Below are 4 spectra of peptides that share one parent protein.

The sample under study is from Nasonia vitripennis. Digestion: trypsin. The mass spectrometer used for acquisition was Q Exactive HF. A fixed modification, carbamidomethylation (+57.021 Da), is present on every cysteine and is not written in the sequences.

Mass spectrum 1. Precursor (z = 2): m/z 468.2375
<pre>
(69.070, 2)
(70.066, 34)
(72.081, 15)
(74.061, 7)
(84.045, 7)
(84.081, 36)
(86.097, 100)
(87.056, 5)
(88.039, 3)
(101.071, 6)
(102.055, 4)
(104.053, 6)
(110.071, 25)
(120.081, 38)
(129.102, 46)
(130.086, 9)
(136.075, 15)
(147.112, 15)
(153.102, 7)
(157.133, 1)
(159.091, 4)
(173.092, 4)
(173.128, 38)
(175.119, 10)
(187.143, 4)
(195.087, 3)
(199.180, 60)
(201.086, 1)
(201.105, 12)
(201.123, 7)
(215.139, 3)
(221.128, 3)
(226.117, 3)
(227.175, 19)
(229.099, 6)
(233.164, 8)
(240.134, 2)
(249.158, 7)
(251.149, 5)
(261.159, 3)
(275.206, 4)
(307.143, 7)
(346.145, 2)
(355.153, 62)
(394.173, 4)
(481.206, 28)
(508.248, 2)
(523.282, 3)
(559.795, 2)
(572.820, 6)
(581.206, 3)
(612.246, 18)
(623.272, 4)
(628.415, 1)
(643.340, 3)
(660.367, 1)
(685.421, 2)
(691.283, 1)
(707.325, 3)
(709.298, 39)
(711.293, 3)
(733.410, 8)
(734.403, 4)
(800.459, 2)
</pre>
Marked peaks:
- y1, 147.112
- y2, 307.143
- y3, 394.173
- y4, 481.206
- y5, 612.246
- y6, 709.298
- y6^2+, 355.153
- b2, 227.175
- y1-18, 129.102
- y1-17, 130.086
- y6-18, 691.283
- y6-18^2+, 346.145
- a2, 199.180
- int PM-28, 201.105
- int PM, 229.099
- P immonium, 70.066
- K-17 immonium, 84.081
- L/I immonium, 86.097
- M immonium, 104.053
Shortlist: {"ILPMSSCK": "almost certain"}

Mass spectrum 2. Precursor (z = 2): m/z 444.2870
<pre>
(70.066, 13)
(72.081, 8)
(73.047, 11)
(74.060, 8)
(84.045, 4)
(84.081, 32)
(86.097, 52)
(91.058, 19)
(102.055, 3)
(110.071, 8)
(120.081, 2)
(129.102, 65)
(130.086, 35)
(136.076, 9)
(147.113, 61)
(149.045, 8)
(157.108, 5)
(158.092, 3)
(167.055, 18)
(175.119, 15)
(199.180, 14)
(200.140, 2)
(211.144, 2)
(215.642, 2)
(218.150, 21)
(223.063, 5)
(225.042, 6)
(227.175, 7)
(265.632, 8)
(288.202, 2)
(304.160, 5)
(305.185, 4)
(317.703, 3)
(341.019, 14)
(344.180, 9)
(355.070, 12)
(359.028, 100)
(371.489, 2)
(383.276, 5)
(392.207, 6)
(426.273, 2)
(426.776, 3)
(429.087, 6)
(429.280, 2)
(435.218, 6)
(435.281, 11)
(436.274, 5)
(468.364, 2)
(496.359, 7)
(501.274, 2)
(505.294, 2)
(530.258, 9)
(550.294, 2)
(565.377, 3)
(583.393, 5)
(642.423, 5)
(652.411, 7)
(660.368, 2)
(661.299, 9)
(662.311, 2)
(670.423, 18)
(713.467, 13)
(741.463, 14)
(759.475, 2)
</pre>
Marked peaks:
- y1, 147.113
- y2, 218.150
- y3, 305.185
- y4, 392.207
- y5, 505.294
- b3, 383.276
- b4, 496.359
- b5, 583.393
- b6, 670.423
- b7, 741.463
- y1-18, 129.102
- y1-17, 130.086
- y2-18, 200.140
- b5-18, 565.377
- b6-18, 652.411
- a4, 468.364
- a7, 713.467
- p-18^2+, 435.281
- K-17 immonium, 84.081
- L/I immonium, 86.097
Shortlist: {"RIILSSAK": "almost certain"}

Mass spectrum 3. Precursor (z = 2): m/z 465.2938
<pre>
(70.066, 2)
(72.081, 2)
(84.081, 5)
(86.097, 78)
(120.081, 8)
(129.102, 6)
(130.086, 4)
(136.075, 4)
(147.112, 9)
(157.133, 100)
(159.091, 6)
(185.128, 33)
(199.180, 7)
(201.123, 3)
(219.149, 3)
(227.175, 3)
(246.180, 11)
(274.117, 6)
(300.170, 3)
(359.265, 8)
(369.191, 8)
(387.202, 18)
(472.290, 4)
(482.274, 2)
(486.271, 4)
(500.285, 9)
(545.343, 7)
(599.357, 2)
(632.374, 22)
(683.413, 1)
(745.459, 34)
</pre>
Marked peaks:
- y1, 147.112
- y2, 246.180
- y3, 359.265
- y4, 545.343
- y5, 632.374
- y6, 745.459
- b2, 185.128
- y1-18, 129.102
- y1-17, 130.086
- a2, 157.133
- int LL-28, 199.180
- int LS, 201.123
- int LL, 227.175
- int SW, 274.117
- int WL, 300.170
- int LSW-18, 369.191
- int LSW, 387.202
- int SWLV, 486.271
- int LLSW, 500.285
- V immonium, 72.081
- K-17 immonium, 84.081
- L/I immonium, 86.097
- W immonium, 159.091
Shortlist: {"ALLSWLVK": "almost certain"}

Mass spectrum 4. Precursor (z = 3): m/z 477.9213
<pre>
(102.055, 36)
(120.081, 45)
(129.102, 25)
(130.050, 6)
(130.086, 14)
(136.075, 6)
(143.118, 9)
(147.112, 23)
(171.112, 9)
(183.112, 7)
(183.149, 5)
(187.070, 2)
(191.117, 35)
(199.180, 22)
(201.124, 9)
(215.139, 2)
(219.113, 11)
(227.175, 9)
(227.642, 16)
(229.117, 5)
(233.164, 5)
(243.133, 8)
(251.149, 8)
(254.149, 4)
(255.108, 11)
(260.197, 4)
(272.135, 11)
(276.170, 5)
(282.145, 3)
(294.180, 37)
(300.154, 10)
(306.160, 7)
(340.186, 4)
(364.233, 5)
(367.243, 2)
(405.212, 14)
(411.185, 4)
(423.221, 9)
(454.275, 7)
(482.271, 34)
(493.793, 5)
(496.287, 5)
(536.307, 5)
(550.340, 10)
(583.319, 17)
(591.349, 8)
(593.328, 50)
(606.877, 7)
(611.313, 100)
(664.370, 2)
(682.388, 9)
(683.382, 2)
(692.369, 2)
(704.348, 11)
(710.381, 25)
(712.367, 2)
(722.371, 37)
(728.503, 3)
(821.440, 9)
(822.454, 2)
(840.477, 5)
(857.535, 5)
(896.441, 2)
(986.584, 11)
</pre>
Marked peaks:
- y1, 147.112
- y2, 294.180
- y3, 423.221
- y4, 536.307
- y5, 593.328
- y6, 722.371
- y7, 821.440
- b2, 272.135
- b4, 482.271
- b5, 611.313
- b5^2+, 306.160
- b6, 710.381
- b8, 896.441
- y1-18, 129.102
- y1-17, 130.086
- y2-18, 276.170
- y3-18, 405.212
- b2-17, 255.108
- b6-18, 692.369
- a4, 454.275
- a5, 583.319
- a6, 682.388
- int GL-28, 143.118
- int GL, 171.112
- int EG, 187.070
- int EV-28, 201.124
- int LE-28, 215.139
- int EV, 229.117
- int LE, 243.133
- int EGL-18, 282.145
- int EGL, 300.154
- int PLE, 340.186
- int RPL, 367.243
- int RPLE, 496.287
- E immonium, 102.055
- F immonium, 120.081
Shortlist: {"DRPLEVEGLEFK": "almost certain"}

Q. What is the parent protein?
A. Uncharacterized protein (100115831, A0A7M7H1W5).

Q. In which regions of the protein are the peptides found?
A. RIILSSAK (47-54), ALLSWLVK (126-133), ILPMSSCK (146-153), DRPLEVEGLEFK (362-373).

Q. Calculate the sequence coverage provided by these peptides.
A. 36 of 436 residues, which is 8%.